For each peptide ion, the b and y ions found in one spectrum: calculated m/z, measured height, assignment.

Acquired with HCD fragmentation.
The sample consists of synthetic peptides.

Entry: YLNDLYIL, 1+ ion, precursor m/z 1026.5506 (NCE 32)
245.186; 4 (y2)
277.155; 61 (b2)
391.198; 15 (b3)
506.225; 100 (b4)
619.309; 30 (b5)
782.372; 10 (b6)
895.456; 1 (b7)

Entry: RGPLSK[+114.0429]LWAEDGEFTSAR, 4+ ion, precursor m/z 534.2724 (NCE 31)
175.119; 12 (y1)
214.130; 6 (b2)
217.622; 10 (y4^2)
246.156; 9 (y2)
291.156; 14 (y5^2)
333.188; 58 (y3)
377.222; 4 (b6^2)
424.267; 24 (b4)
433.764; 8 (b7^2)
434.236; 100 (y4)
511.299; 15 (b5)
526.804; 13 (b8^2)
562.322; 11 (b9^2)
581.304; 66 (y5)
626.844; 7 (b10^2)
684.357; 9 (b11^2)
710.347; 8 (y6)
712.868; 17 (b12^2)
753.437; 12 (b6)
767.368; 8 (y7)
777.389; 26 (b13^2)
866.521; 14 (b7)
882.395; 5 (y8)
1052.600; 7 (b8)

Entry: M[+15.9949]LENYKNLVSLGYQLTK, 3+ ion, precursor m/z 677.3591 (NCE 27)
147.113; 5 (y1)
248.160; 9 (y2)
261.127; 18 (b2)
361.245; 7 (y3)
390.169; 10 (b3)
398.189; 2 (b6^2)
411.740; 6 (y7^2)
455.210; 12 (b7^2)
455.256; 3 (y8^2)
489.303; 6 (y4)
504.212; 4 (b4)
504.790; 2 (y9^2)
511.752; 31 (b8^2)
561.287; 8 (b9^2)
604.803; 8 (b10^2)
652.366; 12 (y5)
661.345; 1 (b11^2)
667.276; 15 (b5)
682.401; 3 (y12^2)
689.855; 2 (b12^2)
709.388; 76 (y6)
763.932; 3 (y13^2)
795.371; 7 (b6)
820.954; 6 (y14^2)
822.472; 20 (y7)
885.475; 13 (y15^2)
909.413; 14 (b7)
909.504; 100 (y8)
942.017; 3 (y16^2)
1008.572; 16 (y9)
1022.498; 21 (b8)
1121.566; 4 (b9)
1121.656; 1 (y10)
1208.598; 2 (b10)
1235.699; 2 (y11)

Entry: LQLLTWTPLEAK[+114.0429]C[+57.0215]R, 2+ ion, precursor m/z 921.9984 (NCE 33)
175.119; 2 (y1)
242.150; 57 (b2)
335.150; 3 (y2)
355.234; 34 (b3)
468.318; 5 (b4)
494.256; 4 (y7^2)
569.366; 4 (b5)
577.287; 4 (y3)
648.325; 13 (y4)
777.367; 6 (y5)
890.451; 2 (y6)
987.504; 100 (y7)
1088.552; 53 (y8)
1274.631; 45 (y9)
1375.679; 48 (y10)
1488.763; 14 (y11)
1601.847; 9 (y12)

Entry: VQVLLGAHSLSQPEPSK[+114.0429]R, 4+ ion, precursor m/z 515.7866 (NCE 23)
228.134; 18 (b2)
301.174; 20 (y4^2)
327.203; 6 (b3)
414.222; 19 (y6^2)
440.287; 2 (b4)
504.289; 3 (y3)
509.806; 3 (b10^2)
540.953; 2 (y14^3)
553.322; 5 (b11^2)
578.648; 2 (y15^3)
601.342; 100 (y4)
611.671; 11 (y16^3)
617.351; 23 (b12^2)
654.357; 2 (y17^3)
730.384; 3 (y5)
754.384; 1 (y13^2)
810.926; 3 (y14^2)
827.437; 8 (y6)
1018.604; 1 (b10)
1105.636; 2 (b11)
1233.695; 2 (b12)

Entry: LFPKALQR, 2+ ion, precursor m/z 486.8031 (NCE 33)
175.119; 10 (y1)
261.160; 7 (b2)
303.178; 2 (y2)
308.200; 6 (y5^2)
356.727; 100 (y6^2)
416.262; 5 (y3)
430.261; 15 (y7^2)
487.299; 59 (y4)
615.394; 20 (y5)
712.446; 82 (y6)
859.515; 1 (y7)

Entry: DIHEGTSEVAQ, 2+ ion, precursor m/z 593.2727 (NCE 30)
147.076; 100 (y1)
218.114; 61 (y2)
229.118; 2 (b2)
317.182; 4 (y3)
366.177; 10 (b3)
435.185; 5 (b8^2)
484.720; 2 (b9^2)
495.220; 12 (b4)
552.241; 6 (b5)
653.289; 9 (b6)
740.321; 8 (b7)
869.364; 54 (b8)
968.432; 47 (b9)
1039.469; 30 (b10)

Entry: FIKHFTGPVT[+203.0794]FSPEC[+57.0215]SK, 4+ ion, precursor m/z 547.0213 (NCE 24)
147.113; 3 (y1)
261.160; 10 (b2)
310.639; 17 (y5^2)
354.155; 11 (y6^2)
416.229; 3 (b7^2)
427.689; 9 (y7^2)
464.756; 22 (b8^2)
514.290; 75 (b9^2)
620.271; 100 (y5)
707.303; 76 (y6)
774.430; 10 (b6)
831.451; 9 (b7)
854.371; 54 (y7)
1027.572; 15 (b9)

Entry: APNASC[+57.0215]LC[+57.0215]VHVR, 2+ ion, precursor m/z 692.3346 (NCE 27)
169.097; 9 (b2)
175.119; 20 (y1)
274.187; 9 (y2)
283.140; 17 (b3)
354.177; 21 (b4)
411.246; 25 (y3)
441.209; 6 (b5)
510.315; 9 (y4)
515.750; 4 (y8^2)
608.290; 21 (y10^2)
656.816; 100 (y11^2)
670.345; 27 (y5)
783.429; 20 (y6)
943.460; 37 (y7)
1030.492; 63 (y8)
1101.529; 36 (y9)
1209.550; 8 (b11)
1215.572; 32 (y10)